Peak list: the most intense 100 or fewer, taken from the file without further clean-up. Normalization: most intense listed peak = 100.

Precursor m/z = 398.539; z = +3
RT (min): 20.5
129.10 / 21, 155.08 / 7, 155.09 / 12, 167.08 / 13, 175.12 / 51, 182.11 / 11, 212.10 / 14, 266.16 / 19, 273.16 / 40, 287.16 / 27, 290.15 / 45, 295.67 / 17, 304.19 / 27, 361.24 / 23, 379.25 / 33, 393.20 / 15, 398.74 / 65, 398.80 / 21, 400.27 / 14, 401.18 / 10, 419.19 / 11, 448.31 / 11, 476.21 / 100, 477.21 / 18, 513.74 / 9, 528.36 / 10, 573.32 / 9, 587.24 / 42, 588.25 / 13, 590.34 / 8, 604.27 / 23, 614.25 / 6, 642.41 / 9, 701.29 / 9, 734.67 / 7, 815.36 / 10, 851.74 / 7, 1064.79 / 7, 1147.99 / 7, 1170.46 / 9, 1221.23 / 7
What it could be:
#1 HKLPNQGEDR	99%
Modified residues: none | Elemental formula: C49H80N18O17 | Theoretical neutral mass: 1192.5949 Da | Explained intensity: 59% | Stretches of unproven order: H1-K2, P4-N5
Identified fragments: 476.21 (y4), 175.12 (y1), 290.15 (y2), 587.24 (y5-NH3), 379.25 (b3), 287.16 (b5-NH3++), 604.27 (y5), 361.24 (b3-H2O), 266.16 (b2), 477.21 (y4 13C), 295.67 (b5++), 212.10 (int. PN), 588.25 (y5-NH3 13C), 419.19 (y3), 401.18 (y3-H2O), 815.36 (y7), 701.29 (y6-NH3), 573.32 (b5-NH3), 590.34 (b5)

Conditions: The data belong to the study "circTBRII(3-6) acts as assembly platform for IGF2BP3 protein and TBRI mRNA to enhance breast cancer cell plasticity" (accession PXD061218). The sample under study is from Homo sapiens. The sample: strain: MDA-MB-231; material: cell lysate; extract: RNA pull-down with biotinylated antisense probe, on-bead tryptic digest. Digestion of the proteins employed trypsin. For these measurements the instrument was Orbitrap Exploris 480 and fragmentation was done by HCD.